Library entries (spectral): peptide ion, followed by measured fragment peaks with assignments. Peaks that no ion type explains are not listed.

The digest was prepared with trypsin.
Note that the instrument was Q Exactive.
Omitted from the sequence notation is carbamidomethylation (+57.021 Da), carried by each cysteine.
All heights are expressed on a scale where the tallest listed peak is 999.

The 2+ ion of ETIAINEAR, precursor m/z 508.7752
786.444, 315 y7
673.363, 999 y6
656.344, 38 y6-17
602.328, 518 y5
489.244, 552 y4
472.214, 99 y4-17
428.216, 21 int(AINE)
397.207, 35 b4-18
375.200, 28 y3
358.174, 12 y3-17
357.178, 30 int(INE)
344.183, 24 b3
328.674, 14 y6-17^2+
326.171, 188 b3-18
315.131, 34 int(NEA)
246.157, 342 y2
244.093, 97 int(NE)
231.098, 121 b2
229.130, 55 y2-17
216.098, 36 int(NE-28)
215.138, 26 int(TI)
213.087, 278 b2-18
203.103, 151 a2
187.145, 96 int(TI-28)
185.129, 97 int(IA)
175.119, 309 y1
158.093, 82 y1-17
157.134, 107 int(IA-28)
112.088, 22 imm R-17
102.056, 68 a1
Certainty: 99%

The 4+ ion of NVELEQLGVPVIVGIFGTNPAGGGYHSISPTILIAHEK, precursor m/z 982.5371
2367.209, 999 y23
1948.033, 909 y19
1780.932, 88 y17 isotope
1779.920, 73 y17
1445.787, 87 y13
1318.697, 61 y26^2+
1308.740, 165 y12
1269.177, 52 y25^2+
1260.646, 75 y25-17^2+
1184.114, 145 y23^2+
1110.580, 456 y22^2+
1108.631, 403 y10
1021.600, 252 y9
974.510, 408 y19^2+
965.493, 306 b9-17
890.476, 77 y17^2+
883.447, 325 b8
866.422, 78 b8-17
826.426, 97 b7
809.407, 47 b7-17
713.348, 96 b6
710.420, 139 y6
646.378, 47 y12-17^2+
597.334, 172 y5
585.288, 109 b5
579.384, 96 int(PVIVGI)
484.254, 598 y4
466.303, 267 int(PVIVG)
456.245, 60 b4
413.214, 584 y3
409.279, 205 int(VPVI)
399.221, 48 int(ISPT)
371.192, 93 int(LEQ)
353.219, 206 int(GVPV)
343.162, 616 b3
338.146, 98 int(AHE)
326.135, 70 b3-17
310.214, 577 int(PVI)
276.156, 89 y2
270.180, 212 int(LGV)
267.109, 228 int(HE)
258.144, 93 y2-18
258.110, 90 int(EQ)
254.152, 66 int(GVP)
249.098, 51 int(HE-18)
243.134, 181 int(EL)
242.149, 59 int(QL)
240.098, 94 int(EQ-18)
216.097, 53 int(TN)
215.140, 139 int(TI)
214.120, 668 b2
213.159, 194 int(VI)
209.103, 164 int(AH)
201.124, 80 int(SI)
197.129, 937 int(VP)
197.092, 50 b2-17
186.124, 674 a2
185.165, 119 int(VI-28)
173.128, 50 int(SI-28)
171.112, 56 int(LG)
169.134, 669 int(VP-28)
169.097, 184 int(PA)
141.102, 178 int(PA-28)
136.076, 273 imm Y
129.103, 68 y1-18
129.066, 50 int(AG)
120.082, 523 imm F
110.070, 738 imm H
Certainty: 99%

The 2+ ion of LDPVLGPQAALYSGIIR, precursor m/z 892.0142
1358.780, 200 y13
1245.698, 999 y12
1188.677, 582 y11
1074.589, 141 y10-17
963.556, 61 y9
777.960, 38 y15^2+
708.408, 36 y6
545.337, 32 y5
425.240, 66 b4
397.248, 27 a4
367.233, 35 int(PVLG)
326.172, 130 b3
312.157, 105 int(DPV)
310.213, 77 int(PVL)
288.203, 22 y2
229.118, 31 b2
201.124, 310 a2
175.120, 119 y1
136.076, 100 imm Y
101.072, 18 imm Q
Certainty: 99%